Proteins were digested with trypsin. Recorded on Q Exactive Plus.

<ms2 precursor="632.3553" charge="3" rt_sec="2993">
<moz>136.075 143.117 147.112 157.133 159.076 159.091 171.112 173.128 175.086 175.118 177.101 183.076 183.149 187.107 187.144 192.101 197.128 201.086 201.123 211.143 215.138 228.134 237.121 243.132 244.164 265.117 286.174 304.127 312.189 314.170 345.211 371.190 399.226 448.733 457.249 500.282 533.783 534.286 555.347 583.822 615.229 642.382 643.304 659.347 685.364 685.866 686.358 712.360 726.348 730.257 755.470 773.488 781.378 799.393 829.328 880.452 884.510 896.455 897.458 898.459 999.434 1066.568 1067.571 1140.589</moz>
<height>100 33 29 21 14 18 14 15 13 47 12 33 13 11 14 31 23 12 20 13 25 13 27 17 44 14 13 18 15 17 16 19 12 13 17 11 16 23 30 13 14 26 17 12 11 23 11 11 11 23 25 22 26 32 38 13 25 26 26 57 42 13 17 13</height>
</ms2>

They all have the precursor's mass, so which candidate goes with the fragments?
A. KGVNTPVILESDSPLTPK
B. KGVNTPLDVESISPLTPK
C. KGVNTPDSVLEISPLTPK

Choice C (KGVNTPDSVLEISPLTPK). For the b and y ions, the match counts are 6 for A, 8 for B and 12 for C.

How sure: firm
Peak labels: 898.459 -> b9, 244.164 -> y2, 799.393 -> b8, 555.347 -> y5, 147.112 -> y1, 642.382 -> y6, 781.378 -> b8-H2O, 884.510 -> y8, 755.470 -> y7, 345.211 -> y3, 312.189 -> internal PLT, 1140.589 -> b11, 880.452 -> b9-H2O, 399.226 -> internal SPLT, 500.282 -> b5, 712.360 -> b7